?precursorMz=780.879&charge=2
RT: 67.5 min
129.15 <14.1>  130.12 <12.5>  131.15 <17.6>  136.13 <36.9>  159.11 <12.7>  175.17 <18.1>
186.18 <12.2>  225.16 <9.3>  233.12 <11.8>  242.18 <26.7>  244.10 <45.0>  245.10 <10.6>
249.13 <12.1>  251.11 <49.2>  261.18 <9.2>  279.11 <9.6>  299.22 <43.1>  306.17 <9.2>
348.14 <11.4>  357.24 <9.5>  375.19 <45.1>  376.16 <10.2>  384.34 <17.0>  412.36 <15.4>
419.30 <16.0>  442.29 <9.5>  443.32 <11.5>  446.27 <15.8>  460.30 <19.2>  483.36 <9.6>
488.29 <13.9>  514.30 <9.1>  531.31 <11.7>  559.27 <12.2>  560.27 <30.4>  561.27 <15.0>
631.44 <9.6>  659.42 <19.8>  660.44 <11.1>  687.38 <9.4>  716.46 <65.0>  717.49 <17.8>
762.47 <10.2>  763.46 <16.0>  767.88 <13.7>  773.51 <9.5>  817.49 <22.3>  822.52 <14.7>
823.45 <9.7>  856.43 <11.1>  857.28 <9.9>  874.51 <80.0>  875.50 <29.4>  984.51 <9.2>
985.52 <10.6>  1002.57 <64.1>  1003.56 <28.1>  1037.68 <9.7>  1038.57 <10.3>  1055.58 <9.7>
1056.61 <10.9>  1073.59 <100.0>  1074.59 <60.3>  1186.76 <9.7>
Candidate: GGEMIAQGTPAEIMR (95%)
Mods: none; Elemental formula: C64H109N19O22S2; Theoretical neutral mass: 1559.7436 Da; Share of listed intensity explained: 57%; Backbone bonds with an ion: 10 of 14; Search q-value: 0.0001; Observed mass: 1559.743 Da; Order taken from the database: G1-E3, P10-E12
Identified fragments: {"y1": 175.17, "b3": 244.10, "y2": 306.17, "b4-H2O": 357.24, "b4": 375.19, "b4 isotope": 376.16, "y3": 419.30, "a5": 460.30, "b5": 488.29, "a6 or y4-NH3": 531.31, "b6": 559.27, "y12(2+) or a7": 659.42, "b7": 687.38, "y6": 716.46, "y6 isotope": 717.49, "y7": 817.49, "y8": 874.51, "y8 isotope": 875.50, "y9-H2O": 984.51, "y9-NH3 or a11": 985.52, "y9": 1002.57, "y9 isotope": 1003.56, "y10-H2O": 1055.58, "y10-NH3": 1056.61, "y10": 1073.59, "y10 isotope": 1074.59, "y11": 1186.76}

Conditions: Proteolytic enzyme: trypsin. Instrument and fragmentation method: Orbitrap Fusion, HCD. Fragment tolerance: 0.5 m/z.